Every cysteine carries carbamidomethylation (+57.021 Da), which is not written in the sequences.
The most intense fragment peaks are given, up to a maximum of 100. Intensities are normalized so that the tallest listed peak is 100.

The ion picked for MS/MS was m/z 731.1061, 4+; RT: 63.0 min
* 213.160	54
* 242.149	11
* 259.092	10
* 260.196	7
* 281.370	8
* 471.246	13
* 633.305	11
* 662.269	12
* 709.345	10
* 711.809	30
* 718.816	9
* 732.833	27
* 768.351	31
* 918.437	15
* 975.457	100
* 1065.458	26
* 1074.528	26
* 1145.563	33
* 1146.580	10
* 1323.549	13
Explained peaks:
260.196	y2
633.305	y5
918.437	y8
975.457	y9
1074.528	y10
1145.563	y11
213.160	b2
471.246	b4
732.833	b15^2
768.351	b16^2
242.149	int IQ
259.092	int EE
Best hit: IVEEPAGGAHSDTEAAIQAVGDAVEDELK
Certainty: strong
PTMs: none
Precursor error: +0.5 ppm
Cleavages seen: 10 of 28
Protein: Acetyl-coenzyme A carboxylase carboxyl transferase subunit alpha (accA, B8H2N7)
Observed mass: 2920.395 Da
Order not shown by the fragments: I1-V2, P5-A15, I17-Q18, D22-V24, E25-E27, L28-K29

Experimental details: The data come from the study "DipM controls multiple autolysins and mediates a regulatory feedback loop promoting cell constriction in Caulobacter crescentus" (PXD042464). The analysed material came from Caulobacter vibrioides. Sample details: strain: NA1000 derivative; material: cells; extract: anti-FLAG co-immunoprecipitation after formaldehyde crosslinking. Peptides were generated by digestion with trypsin. MS instrument: Q Exactive Plus | fragmentation: HCD.